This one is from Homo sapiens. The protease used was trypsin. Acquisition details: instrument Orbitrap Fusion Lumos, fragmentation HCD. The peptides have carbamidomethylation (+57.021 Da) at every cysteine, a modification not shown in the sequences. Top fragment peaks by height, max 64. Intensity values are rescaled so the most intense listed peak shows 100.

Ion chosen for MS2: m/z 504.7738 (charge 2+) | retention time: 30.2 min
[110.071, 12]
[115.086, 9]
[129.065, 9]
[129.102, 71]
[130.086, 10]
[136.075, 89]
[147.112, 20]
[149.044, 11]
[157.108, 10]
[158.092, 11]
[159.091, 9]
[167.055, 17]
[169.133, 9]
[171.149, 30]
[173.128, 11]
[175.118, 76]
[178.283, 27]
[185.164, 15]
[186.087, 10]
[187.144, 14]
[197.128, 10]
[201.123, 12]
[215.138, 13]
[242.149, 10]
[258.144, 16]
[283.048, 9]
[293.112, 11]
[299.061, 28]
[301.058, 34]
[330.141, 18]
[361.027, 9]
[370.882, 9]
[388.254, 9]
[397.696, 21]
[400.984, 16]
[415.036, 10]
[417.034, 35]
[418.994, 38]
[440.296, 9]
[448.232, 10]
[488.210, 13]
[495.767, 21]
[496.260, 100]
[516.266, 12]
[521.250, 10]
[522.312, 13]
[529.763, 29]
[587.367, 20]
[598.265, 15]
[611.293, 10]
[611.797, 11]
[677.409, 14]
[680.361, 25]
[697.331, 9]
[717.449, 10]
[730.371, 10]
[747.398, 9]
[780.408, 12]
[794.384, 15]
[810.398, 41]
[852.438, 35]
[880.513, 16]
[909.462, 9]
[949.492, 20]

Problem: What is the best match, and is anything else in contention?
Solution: {"RGLIFCSR": "confident"}

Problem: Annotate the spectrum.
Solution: y1 = 175.12; y7 = 852.44; b4 = 440.30; b5 = 587.37; b6 = 747.40; y1-H2O = 157.11; y1-NH3 = 158.09; b6-NH3 = 730.37; precursor-H2O++ = 495.77; precursor-NH3++ = 496.26

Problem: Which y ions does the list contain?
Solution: y1 and y7.

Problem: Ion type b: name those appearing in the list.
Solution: b4, b5 and b6.

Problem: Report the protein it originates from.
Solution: Prickle planar cell polarity protein 3 (PRICKLE3, O43900), residues 357 to 364.